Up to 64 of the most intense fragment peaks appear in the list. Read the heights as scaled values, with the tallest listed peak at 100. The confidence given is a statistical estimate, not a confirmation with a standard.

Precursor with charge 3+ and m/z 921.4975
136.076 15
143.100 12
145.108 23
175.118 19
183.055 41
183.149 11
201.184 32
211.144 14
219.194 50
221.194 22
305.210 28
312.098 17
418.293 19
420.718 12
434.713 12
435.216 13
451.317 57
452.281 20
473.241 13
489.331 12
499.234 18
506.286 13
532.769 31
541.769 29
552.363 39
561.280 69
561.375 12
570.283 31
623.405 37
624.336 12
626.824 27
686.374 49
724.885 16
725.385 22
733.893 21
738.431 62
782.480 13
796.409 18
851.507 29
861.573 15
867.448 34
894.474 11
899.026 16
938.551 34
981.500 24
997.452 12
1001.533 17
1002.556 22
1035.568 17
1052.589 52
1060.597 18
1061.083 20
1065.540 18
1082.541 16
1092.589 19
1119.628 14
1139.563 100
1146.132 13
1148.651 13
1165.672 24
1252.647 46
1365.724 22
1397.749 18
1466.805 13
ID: (+304.21)-FGDTAANTGILTMLNSLDATK(+304.21) - 99%
Mods: an iTRAQ 8-plex tag on the N-terminus and an iTRAQ 8-plex tag on K21 | Elemental formula: C106[13C]14H200N30[15N]2O39S | Calculated mass: 2761.4782 Da | Observed mass: 2761.471 Da | Residues the ladder does not order: G2-D3
Fragment annotation: y_1 (451.32), y_2 (552.36), y_3 (623.41), y_4 (738.43), y_5 (851.51), y_6 (938.55), y_7 (1052.59), y_8 (1165.67), y_10 (1397.75), b_1 (452.28), b_3 (624.34), b_4 (725.39), b_5 (796.41), b_6 (867.45), b_7 (981.50), b_8 (1082.54), b_9 (1139.56), b_10 (1252.65), b_11 (1365.72), b_12 (1466.81), y_7-NH3 (1035.57), y_8-NH3 (1148.65), y_18-H2O++ (1061.08), whole tag (305.21)

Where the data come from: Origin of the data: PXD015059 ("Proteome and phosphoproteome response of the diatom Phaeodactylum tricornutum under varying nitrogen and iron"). Taxon: Phaeodactylum tricornutum. Conditions of this sample: material: cells. Protease: trypsin. Data were collected on LTQ Orbitrap Velos.